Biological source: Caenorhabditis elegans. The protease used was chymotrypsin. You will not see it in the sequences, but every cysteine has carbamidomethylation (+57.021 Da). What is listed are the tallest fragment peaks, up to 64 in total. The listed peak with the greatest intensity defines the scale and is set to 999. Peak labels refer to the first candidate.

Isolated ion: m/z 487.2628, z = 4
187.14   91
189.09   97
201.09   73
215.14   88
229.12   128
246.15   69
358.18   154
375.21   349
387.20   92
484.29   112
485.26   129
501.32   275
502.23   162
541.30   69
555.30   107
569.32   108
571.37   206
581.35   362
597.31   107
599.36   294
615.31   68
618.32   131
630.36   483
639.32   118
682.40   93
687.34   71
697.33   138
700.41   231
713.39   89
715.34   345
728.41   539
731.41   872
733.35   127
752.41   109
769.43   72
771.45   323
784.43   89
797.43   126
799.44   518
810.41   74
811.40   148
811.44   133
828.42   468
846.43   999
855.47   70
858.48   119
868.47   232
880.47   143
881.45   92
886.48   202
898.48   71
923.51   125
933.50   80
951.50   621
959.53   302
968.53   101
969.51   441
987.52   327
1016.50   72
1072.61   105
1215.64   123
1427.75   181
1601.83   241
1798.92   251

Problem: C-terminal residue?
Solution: Leucine or isoleucine, L/I.

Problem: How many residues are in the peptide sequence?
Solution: Length: 17 residues.

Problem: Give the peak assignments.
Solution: 187.14 is int TI-CO, 189.09 is int ST, 201.09 is int EA, 215.14 is int TI, 229.12 is y2-NH3, 246.15 is y2, 358.18 is b3, 387.20 is int TER, 484.29 is y4-NH3, 485.26 is b9-H2O^2, 501.32 is y4, 502.23 is int DTER, 571.37 is a5, 581.35 is b5-H2O, 597.31 is y16^3, 599.36 is b5, 630.36 is y5, 700.41 is a6, 713.39 is y6-H2O, 728.41 is b6, 731.41 is y6, 771.45 is a7, 799.44 is b7, 828.42 is y7-H2O, 846.43 is y7, 858.48 is a8, 868.47 is b8-H2O, 886.48 is b8, 959.53 is a9, 969.51 is b9-H2O, 987.52 is b9, 1215.64 is b11, 1601.83 is b14

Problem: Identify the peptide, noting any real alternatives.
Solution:
- RNSKLEASTIDTERVNL | 0.99

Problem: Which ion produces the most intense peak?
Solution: The peak at m/z 846.43 is the ion y7, which here means the last 7 residues (DTERVNL), charge 1+.

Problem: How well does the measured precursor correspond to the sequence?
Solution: The expected m/z is 487.2630, making the error -0.4 ppm.

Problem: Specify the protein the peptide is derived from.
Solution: Cytochrome b-c1 complex subunit 1, mitochondrial (ucr-1, P98080), residues 142 to 158.

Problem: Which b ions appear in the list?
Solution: b3, b5, b6, b7, b8, b9, b11 and b14.